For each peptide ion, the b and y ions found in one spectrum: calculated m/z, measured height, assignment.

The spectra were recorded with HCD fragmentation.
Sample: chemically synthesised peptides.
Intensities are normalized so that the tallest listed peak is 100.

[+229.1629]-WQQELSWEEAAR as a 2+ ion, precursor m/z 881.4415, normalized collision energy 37
175.12	100	y1
246.16	13	y2
317.19	61	y3
416.25	82	b1
446.24	56	y4
481.24	3	y8^2
544.31	61	b2
575.28	16	y5
672.37	38	b3
761.36	21	y6
801.41	80	b4
848.39	33	y7
914.49	56	b5
961.47	46	y8
1001.53	57	b6
1090.52	23	y9
1187.60	16	b7
1218.57	28	y10
1316.65	18	b8
1346.63	39	y11
1445.69	15	b9
1516.73	7	b10
1587.76	16	b11

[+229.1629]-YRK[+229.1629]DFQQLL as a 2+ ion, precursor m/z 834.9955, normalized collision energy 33
132.10	2	y1
245.19	2	y2
393.23	4	b1
511.31	100	b4^2
549.33	4	b2
584.85	10	b5^2
638.88	1	y8^2
648.37	5	y5
648.88	30	b6^2
712.91	94	b7^2
769.45	70	b8^2
1021.62	10	b4
1120.66	2	y7
1168.69	2	b5
1296.75	4	b6
1424.81	2	b7

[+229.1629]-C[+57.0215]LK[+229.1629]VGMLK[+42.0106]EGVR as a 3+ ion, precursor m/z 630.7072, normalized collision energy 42
175.12	100	y1
274.19	3	y2
331.21	57	y3
390.20	42	b1
430.78	29	b3^2
460.25	7	y4
480.31	13	b4^2
503.28	17	b2
508.82	34	b5^2
574.34	44	b6^2
630.36	22	y5
630.88	32	b7^2
694.42	9	y10^2
715.93	16	b8^2
743.44	12	y6
750.96	10	y11^2
780.46	11	b9^2
808.97	8	b10^2
858.50	6	b11^2
874.48	6	y7
931.50	24	y8
1030.57	18	y9
1147.67	3	b6

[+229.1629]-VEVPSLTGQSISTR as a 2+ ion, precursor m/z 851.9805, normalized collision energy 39
175.12	15	y1
276.17	3	y2
329.24	29	b1
363.20	5	y3
458.28	100	b2
476.28	3	y4
557.35	32	b3
563.31	4	y5
654.40	1	b4
741.43	7	b5
748.39	5	y7
849.44	4	y8
854.52	5	b6
955.57	3	b7
962.53	2	y9
1012.59	2	b8
1049.56	3	y10
1146.61	30	y11
1227.68	1	b10
1245.68	7	y12
1374.72	5	y13

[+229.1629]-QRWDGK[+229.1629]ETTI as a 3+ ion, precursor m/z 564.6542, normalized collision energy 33
132.10	7	y1
233.15	15	y2
257.67	9	b2^2
334.20	1	y3
350.71	3	b3^2
358.23	3	b1
408.22	100	b4^2
514.33	2	b2
667.87	2	y9^2
679.88	2	b7^2
815.44	2	b4
877.52	32	y6
1178.63	3	y8

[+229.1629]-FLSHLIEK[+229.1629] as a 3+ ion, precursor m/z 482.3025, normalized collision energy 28
309.70	2	y3^2
357.71	100	b4^2
376.28	24	y1
377.24	3	b1
414.25	39	b5^2
434.78	3	y5^2
470.79	7	b6^2
490.32	10	b2
505.32	78	y2
535.32	4	b7^2
577.35	54	b3
618.40	90	y3
714.41	42	b4
731.49	26	y4
827.50	4	b5

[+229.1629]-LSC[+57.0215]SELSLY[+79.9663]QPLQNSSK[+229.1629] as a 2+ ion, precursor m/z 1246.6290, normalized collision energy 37
343.25	44	b1
376.28	42	y1
430.29	22	b2
463.31	25	y2
550.34	41	y3
590.32	15	b3
664.38	50	y4
677.35	18	b4
792.44	29	y5
806.39	67	b5
905.53	6	y6
919.48	50	b6
1002.58	100	y7
1006.51	48	b7
1119.59	26	b8
1130.64	10	y8
1362.62	11	b9
1490.68	17	b10
1573.78	8	y11

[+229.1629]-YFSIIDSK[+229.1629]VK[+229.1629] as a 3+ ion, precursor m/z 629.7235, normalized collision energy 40
376.28	48	y1
393.23	56	b1
416.80	5	y3^2
460.32	100	y4^2
475.34	26	y2
517.83	9	y5^2
540.30	26	b2
574.38	11	y6^2
627.33	42	b3
630.92	5	y7^2
674.43	16	y8^2
706.91	10	b8^2
740.42	25	b4
747.97	20	y9^2
756.45	5	b9^2
832.60	3	y3
853.50	11	b5
919.63	12	y4
968.53	36	b6
1034.66	13	y5
1055.56	4	b7
1147.75	11	y6
1260.83	2	y7
1347.86	3	y8